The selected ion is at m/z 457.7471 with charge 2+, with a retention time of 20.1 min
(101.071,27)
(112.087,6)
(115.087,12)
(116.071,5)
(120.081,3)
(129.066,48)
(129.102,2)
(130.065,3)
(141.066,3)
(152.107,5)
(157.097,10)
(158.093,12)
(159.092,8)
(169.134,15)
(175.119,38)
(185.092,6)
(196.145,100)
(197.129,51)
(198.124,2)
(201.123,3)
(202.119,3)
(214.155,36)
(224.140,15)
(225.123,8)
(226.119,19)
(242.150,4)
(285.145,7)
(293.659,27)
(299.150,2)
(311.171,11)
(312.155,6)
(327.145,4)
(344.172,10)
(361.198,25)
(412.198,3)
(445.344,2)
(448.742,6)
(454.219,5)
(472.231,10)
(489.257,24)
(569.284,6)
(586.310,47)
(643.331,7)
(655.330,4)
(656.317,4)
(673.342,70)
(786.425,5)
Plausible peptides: {"QISPQWR": "99%"}
Chemical formula: C41H63N13O11; Monoisotopic mass: 913.4770 Da; Matched intensity: 63%; Measured neutral mass: 913.480 Da; Specificity: one end was not made by the enzyme; Order not shown by the fragments: none
Annotation:
(101.071,27) [a1]
(112.087,6) [imm. R-NH3]
(115.087,12) [none]
(116.071,5) [none]
(120.081,3) [none]
(129.066,48) [none]
(129.102,2) [none]
(130.065,3) [none]
(141.066,3) [none]
(152.107,5) [none]
(157.097,10) [internal SP-CO]
(158.093,12) [y1-NH3]
(159.092,8) [imm. W]
(169.134,15) [none]
(175.119,38) [y1]
(185.092,6) [internal SP]
(196.145,100) [none]
(197.129,51) [none]
(198.124,2) [internal PQ-CO]
(201.123,3) [internal IS]
(202.119,3) [none]
(214.155,36) [a2]
(224.140,15) [b2-H2O]
(225.123,8) [b2-NH3]
(226.119,19) [internal PQ]
(242.150,4) [b2]
(285.145,7) [y4-NH3++]
(293.659,27) [y4++]
(299.150,2) [none]
(311.171,11) [b3-H2O]
(312.155,6) [b3-NH3]
(327.145,4) [none]
(344.172,10) [y2-NH3]
(361.198,25) [y2]
(412.198,3) [internal PQW]
(445.344,2) [none]
(448.742,6) [precursor-H2O++]
(454.219,5) [none]
(472.231,10) [y3-NH3]
(489.257,24) [y3]
(569.284,6) [y4-NH3]
(586.310,47) [y4]
(643.331,7) [none]
(655.330,4) [y5-H2O]
(656.317,4) [y5-NH3]
(673.342,70) [y5]
(786.425,5) [y6]

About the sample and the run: Proteins were cut into peptides with trypsin. Source instrument: Q Exactive.